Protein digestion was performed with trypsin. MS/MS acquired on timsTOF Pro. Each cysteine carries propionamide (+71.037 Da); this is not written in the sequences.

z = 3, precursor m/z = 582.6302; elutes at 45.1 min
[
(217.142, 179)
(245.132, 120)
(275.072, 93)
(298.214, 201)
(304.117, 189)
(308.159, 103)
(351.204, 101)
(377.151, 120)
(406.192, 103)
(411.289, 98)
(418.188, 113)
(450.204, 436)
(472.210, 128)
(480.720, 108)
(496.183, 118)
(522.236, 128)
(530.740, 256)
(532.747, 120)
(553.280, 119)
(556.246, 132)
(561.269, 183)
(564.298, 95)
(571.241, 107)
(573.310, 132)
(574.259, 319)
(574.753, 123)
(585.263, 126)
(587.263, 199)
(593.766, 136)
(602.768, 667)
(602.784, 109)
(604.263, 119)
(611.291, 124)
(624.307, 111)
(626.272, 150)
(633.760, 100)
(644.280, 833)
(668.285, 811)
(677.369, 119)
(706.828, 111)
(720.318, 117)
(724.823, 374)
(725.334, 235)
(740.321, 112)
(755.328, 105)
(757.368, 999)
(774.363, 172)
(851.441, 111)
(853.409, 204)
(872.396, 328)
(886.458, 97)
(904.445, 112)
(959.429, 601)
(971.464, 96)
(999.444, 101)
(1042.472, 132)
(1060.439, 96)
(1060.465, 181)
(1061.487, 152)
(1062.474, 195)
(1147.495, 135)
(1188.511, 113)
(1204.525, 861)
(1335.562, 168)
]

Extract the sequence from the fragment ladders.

Precursor neutral mass is 1744.869 Da (m/z 582.6302, charge state 3+).

y series, C-terminal residue first, counted from water plus a proton (19.018):
y ion 450.204: +431.186 = residues not identified by this step
y ion 587.263: +137.059 = H
y ion 644.280: +57.017 = G
y ion 757.368: +113.088 = L/I
y ion 872.396: +115.028 = D
y ion 959.429: +87.033 = S
y ion 1060.465: +101.036 = T
y ion 1147.495: +87.030 = S
y ion 1204.525: +57.030 = G
y ion 1335.562: +131.037 = M
Last y -> MH+ (whole peptide): 410.31 = residues not identified by this step

b ladder, read from the N-terminal end, beginning with a proton (1.007):
b ion 298.214: +297.207 = residues not identified by this step
b ion 411.289: +113.075 = L/I

So far the sequence reads [297.207 Da]LMGSTSDLGH[431.186 Da], with masses in place of the unread parts. L = Leu or Ile.

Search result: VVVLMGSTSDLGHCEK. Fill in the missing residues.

The gap of 297.207 is VVV, calculated 297.205.
The gap of 431.186 is C[Propionamide]EK, calculated 431.184.
Peptide mass: 1744.849 Da (calculated).

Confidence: 0.99
Ions assigned: {"245.13": "internal LM", "298.21": "b3", "377.15": "internal MGST", "411.29": "b4", "450.20": "y3", "522.24": "y9-NH3(2+)", "530.74": "y9(2+)", "574.26": "y10(2+)", "587.26": "y4", "593.77": "y11-H2O(2+)", "602.77": "y11(2+)", "626.27": "y5-H2O", "644.28": "y5", "668.29": "y12(2+)", "724.82": "y13(2+)", "757.37": "y6", "774.36": "y14(2+)", "872.40": "y7", "959.43": "y8", "1042.47": "y9-H2O", "1060.47": "y9", "1147.50": "y10", "1204.53": "y11", "1335.56": "y12"}